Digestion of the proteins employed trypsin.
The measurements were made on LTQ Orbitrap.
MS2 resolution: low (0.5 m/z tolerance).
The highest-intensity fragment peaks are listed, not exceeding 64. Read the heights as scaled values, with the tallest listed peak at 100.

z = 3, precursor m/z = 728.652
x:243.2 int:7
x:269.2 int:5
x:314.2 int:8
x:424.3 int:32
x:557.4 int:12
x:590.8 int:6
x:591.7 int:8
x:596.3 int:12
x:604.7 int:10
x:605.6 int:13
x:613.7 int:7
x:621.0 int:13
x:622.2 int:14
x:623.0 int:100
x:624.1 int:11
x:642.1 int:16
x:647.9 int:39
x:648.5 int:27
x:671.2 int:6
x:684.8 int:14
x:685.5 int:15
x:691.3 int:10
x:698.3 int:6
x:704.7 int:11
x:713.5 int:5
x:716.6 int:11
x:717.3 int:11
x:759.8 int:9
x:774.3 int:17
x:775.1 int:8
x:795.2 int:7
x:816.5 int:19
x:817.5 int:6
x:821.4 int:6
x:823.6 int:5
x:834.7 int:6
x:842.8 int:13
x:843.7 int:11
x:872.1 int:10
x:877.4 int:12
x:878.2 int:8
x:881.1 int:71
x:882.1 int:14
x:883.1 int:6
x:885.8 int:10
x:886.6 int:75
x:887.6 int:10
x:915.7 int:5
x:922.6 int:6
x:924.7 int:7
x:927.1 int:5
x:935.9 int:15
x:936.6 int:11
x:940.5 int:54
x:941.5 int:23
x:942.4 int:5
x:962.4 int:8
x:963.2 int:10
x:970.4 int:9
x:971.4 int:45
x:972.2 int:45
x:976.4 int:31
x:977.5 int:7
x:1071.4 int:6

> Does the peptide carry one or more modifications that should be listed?
Yes (carbamidomethylation on C12 and a heavy SILAC label on K20).

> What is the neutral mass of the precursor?
Using (m/z − 1.00728) × 3, the mass is 2182.934 Da.

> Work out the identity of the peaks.
b2 (243.2); b3 (314.2); y4 (424.3); y10++ (557.4); y6 (596.3); b11++ (604.7); y11-H2O++ (613.7); y11++ (623.0); b12++ (684.8); y19+++ (691.3); b13++ (713.5); y14++ (774.3); y8 (816.5); y8 M+1 (817.5); b15++ (823.6); y15++ (842.8); y16-H2O++ (877.4); b16++ (881.1); y16++ (886.6); b9-H2O (922.6); b17++ (924.7); y17++ (935.9); b9 (940.5); b9 M+1 (941.5); y18-H2O++ (962.4); y18++ (971.4); y9 (976.4); y9 M+1 (977.5); b10 (1071.4)

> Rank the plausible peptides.
LEAVSHTSDMHC(cam)GYGDSPSK(+6)
Conf.: almost certain

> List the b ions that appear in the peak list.
b2, b3, b9, b10, b11, b12, b13, b15, b16 and b17.